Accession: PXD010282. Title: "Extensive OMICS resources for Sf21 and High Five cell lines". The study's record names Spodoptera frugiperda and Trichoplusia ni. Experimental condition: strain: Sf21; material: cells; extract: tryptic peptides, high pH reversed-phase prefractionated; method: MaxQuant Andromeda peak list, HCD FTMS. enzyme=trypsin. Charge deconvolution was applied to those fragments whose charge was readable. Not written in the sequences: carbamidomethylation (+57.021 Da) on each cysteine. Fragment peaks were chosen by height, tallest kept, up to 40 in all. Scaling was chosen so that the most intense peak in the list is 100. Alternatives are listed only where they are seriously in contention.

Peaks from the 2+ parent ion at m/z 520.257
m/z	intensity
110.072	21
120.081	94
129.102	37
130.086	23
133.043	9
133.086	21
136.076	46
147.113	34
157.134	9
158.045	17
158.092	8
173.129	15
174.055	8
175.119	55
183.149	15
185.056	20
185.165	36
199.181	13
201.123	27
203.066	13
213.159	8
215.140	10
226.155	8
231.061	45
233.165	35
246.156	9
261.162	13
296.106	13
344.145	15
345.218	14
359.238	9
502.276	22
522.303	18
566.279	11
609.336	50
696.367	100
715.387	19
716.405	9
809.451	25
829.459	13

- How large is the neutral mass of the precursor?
  Neutral mass: 1038.499 Da; formula: (m/z − 1.00728) × 2.

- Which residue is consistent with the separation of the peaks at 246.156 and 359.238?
  The residue matching the gap of 113.082 is leucine or isoleucine (L/I), residue mass 113.084.

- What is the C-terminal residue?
  R, that is, arginine.

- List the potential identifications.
  DDLSSYLAR (firm)

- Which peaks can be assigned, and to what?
  imm Y = 136.076, y1-NH3+ = 158.092, LS-CO internal = 173.129, y1+ = 175.119, LS internal = 201.123, a2+ = 203.066, b2+ = 231.061, y2+ = 246.156, b3+ = 344.145, y3+ = 359.238, y4+ = 522.303, y5+ = 609.336, y6+ = 696.367, y7+ = 809.451

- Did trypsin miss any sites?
  No, none.

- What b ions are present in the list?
  b2 and b3.